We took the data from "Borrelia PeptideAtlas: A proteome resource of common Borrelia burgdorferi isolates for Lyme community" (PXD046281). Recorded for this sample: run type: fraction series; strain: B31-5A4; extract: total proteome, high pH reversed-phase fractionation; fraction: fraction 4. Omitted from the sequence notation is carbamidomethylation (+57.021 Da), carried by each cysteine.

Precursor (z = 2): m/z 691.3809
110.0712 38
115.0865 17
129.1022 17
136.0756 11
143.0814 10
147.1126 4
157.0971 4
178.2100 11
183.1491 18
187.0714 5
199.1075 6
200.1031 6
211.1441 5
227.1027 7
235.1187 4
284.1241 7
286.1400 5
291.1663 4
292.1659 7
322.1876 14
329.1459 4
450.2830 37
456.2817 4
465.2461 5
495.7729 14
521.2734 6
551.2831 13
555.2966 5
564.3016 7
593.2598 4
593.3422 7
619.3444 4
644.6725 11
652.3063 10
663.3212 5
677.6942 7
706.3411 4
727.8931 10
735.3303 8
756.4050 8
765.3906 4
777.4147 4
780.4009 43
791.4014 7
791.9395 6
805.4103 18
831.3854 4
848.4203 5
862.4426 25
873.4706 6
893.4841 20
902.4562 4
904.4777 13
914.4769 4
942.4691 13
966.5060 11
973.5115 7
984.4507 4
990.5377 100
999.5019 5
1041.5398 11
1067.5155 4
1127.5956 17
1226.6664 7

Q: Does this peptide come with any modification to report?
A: Yes, the peptide carries acetylation on the N-terminus.

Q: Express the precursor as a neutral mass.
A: That works out to 1380.747 Da: (m/z − 1.00728) × 2.

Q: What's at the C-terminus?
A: The residue is lysine (K).

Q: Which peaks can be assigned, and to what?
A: y1+ = 147.1126, y3+ = 450.2830, y6+ = 780.4009, y7+ = 893.4841, y8+ = 990.5377, y8++ = 495.7729, y9+ = 1127.5956, y9++ = 564.3016, y10+ = 1226.6664, y1-H2O+ = 129.1022, y8-NH3+ = 973.5115, y9-H2O++ = 555.2966, b8-H2O+ = 914.4769, int. PI-CO = 183.1491, int. PI = 211.1441, int. HP = 235.1187, immonium H = 110.0712

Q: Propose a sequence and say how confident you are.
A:
* (ac)-IVHPISQDFRK - 99%

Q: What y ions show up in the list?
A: y1, y3, y6, y7, y8, y9 and y10.

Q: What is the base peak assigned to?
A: The peak at m/z 990.5377 comes from y8+, that is, the last 8 residues (PISQDFRK), charge 1+.